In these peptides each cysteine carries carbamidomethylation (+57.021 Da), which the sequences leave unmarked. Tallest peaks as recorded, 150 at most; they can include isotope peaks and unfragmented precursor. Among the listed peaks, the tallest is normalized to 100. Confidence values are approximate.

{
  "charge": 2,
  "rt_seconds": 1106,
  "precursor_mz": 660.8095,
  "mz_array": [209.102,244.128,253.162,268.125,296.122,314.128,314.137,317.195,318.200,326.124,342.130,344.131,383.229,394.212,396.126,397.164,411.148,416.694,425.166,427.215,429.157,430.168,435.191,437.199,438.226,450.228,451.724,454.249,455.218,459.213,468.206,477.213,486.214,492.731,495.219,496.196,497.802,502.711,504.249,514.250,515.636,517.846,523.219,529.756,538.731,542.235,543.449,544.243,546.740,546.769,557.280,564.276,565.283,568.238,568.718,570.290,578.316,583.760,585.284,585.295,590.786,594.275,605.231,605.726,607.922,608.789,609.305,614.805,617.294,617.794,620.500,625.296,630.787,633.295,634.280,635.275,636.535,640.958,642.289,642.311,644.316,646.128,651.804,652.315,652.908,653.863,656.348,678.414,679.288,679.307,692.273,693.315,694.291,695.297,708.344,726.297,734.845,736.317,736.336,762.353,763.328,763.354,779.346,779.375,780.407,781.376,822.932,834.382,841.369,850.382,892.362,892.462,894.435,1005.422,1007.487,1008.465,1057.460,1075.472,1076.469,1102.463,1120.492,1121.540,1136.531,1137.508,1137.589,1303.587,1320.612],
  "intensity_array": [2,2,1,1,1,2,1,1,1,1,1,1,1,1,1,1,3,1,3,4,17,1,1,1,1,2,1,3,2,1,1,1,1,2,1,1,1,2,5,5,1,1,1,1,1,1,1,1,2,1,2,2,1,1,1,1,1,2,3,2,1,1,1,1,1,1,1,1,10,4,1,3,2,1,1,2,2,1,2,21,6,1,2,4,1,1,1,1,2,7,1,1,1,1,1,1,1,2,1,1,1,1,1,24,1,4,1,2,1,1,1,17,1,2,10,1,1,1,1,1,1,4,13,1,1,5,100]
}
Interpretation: SPEDIHGMHAAR, 0.99
PTMs: none | Error: +0.3 ppm | Observed mass: 1319.604 Da | Cleavage: one end was not made by the enzyme | Stretches of unproven order: A11-R12
Peak assignments: 209.102 internal HA | 296.122 b3-H2O | 314.137 b3 | 317.195 y3 | 342.130 internal PED | 397.164 internal GMHA | 411.148 b4-H2O | 429.157 b4 | 438.226 y8-NH3 2+ | 454.249 y4 | 455.218 internal PEDI | 495.219 internal EDIH | 502.711 b9 2+ | 504.249 y9 2+ | 514.250 a5 | 542.235 b5 | 585.295 y5 | 608.789 y11-NH3 2+ | 617.294 y11 2+ | 617.794 y11 2+ isotope | 625.296 y6-NH3 | 642.311 y6 | 651.804 precursor-H2O 2+ | 679.307 b6 | 736.317 b7 | 762.353 y7-NH3 | 779.375 y7 | 892.462 y8 | 1007.487 y9 | 1057.460 b10-H2O | 1075.472 b10 | 1136.531 y10 | 1320.612 precursor

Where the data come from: The biological material was derived from Caulobacter vibrioides NA1000. Conditions of this sample: strain: NA1000; material: whole cells. The proteins had been digested by trypsin. The data come from timsTOF Pro.